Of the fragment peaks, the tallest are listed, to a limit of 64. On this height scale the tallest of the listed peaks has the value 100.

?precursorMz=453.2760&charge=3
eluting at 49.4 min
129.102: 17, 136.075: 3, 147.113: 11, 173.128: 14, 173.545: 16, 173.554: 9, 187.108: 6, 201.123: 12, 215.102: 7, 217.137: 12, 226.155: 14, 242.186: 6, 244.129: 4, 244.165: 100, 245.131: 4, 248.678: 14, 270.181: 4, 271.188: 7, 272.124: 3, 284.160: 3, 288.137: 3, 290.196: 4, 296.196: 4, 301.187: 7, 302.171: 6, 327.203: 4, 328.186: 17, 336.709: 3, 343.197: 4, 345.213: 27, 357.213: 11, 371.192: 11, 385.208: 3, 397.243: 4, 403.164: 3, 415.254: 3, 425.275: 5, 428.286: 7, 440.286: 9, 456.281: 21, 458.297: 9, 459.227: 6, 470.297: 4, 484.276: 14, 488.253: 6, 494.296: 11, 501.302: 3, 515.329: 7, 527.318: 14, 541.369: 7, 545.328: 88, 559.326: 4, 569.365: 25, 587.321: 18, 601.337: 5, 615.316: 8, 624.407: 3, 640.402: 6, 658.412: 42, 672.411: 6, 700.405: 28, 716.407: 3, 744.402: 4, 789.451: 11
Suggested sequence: IKDVLMISLTPK
Chance of being right: 99%
Lower-ranked matches: nothing close
Theoretical neutral mass: 1356.8051 Da; Explained intensity: 74%; Cleavages seen: 10 of 11; Measured neutral mass: 1356.806 Da; Peptide ends: one end was not made by the enzyme
Ion assignments:
ion	m/z
y1-H2O	129.102
y1	147.113
internal IS-CO	173.128
internal DV-CO	187.108
internal IS	201.123
internal DV	215.102
internal LM-CO	217.137
y2-H2O	226.155
b2	242.186
internal KD	244.129
y2	244.165
internal LM	245.131
internal SLT-H2O	284.160
internal SLT	302.171
y3-H2O	327.203
y3-NH3	328.186
internal KDV	343.197
y3	345.213
b3	357.213
internal ISLT	415.254
a4	428.286
y4-H2O	440.286
b4	456.281
y4	458.297
internal DVLM	459.227
y9 2+	501.302
y5-H2O	527.318
a5	541.369
y5	545.328
b5	569.365
y6-H2O	640.402
y6	658.412
a6	672.411
b6	700.405
y7	789.451

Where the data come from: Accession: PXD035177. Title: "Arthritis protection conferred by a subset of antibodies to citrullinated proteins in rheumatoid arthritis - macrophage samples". The material is from Mus musculus. The sample: material: macrophage protein extract; treatment: LPS stimulation overnight; dose: 500 ng/ml LPS; extract: immunoprecipitation with biotinylated monoclonal antibody. Proteins were subjected to digestion with trypsin. How were the spectra acquired? On Orbitrap Fusion Lumos, using HCD.